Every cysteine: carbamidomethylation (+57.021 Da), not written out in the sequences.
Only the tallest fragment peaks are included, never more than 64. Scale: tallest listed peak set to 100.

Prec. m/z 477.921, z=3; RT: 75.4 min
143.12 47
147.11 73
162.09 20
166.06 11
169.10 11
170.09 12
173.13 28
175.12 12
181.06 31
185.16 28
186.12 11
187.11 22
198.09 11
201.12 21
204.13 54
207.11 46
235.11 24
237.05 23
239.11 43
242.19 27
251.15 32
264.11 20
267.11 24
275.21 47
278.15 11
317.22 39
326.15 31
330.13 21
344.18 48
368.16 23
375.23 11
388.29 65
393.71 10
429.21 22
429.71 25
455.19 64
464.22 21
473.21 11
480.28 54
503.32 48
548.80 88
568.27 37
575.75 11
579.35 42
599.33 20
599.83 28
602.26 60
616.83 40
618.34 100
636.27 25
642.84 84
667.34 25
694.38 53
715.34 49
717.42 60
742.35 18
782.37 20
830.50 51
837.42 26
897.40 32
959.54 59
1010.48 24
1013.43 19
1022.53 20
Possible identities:
1. FSTHELVDDLKK (secure)
Monoisotopic mass: 1430.7405 Da | Share of listed intensity explained: 53% | Protein: UDP-N-acetylmuramate:L-alanyl-gamma-D-glutamyl-meso-diaminopimelate ligase (B9G79_09325, A0A1Z3N8F0) | Location: 410-421 | Precursor neutral mass: 1430.741 Da
Peak identities:
147.11 y1
275.21 y2
388.29 y3
503.32 y4
618.34 y5
717.42 y6
830.50 y7
959.54 y8
548.80 y9^2
599.33 y10^2
642.84 y11^2
235.11 b2
473.21 b4
602.26 b5
715.34 b6
207.11 a2
239.11 internal TH
242.19 internal LK
267.11 internal HE
326.15 internal STH
330.13 internal VDD
368.16 internal THE
455.19 internal STHE
599.83 y10^2 isotope

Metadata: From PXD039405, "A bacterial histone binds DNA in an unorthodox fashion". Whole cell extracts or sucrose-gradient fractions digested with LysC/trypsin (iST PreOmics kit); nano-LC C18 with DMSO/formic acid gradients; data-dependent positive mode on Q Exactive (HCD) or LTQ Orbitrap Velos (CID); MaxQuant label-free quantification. Conditions of this sample: organism: Bdellovibrio bacteriovorus; material: cells; extract: whole cell extract; method: Q Exactive, HCD, 120 min gradient. The enzyme used for digestion was trypsin. Precursors were fragmented using HCD.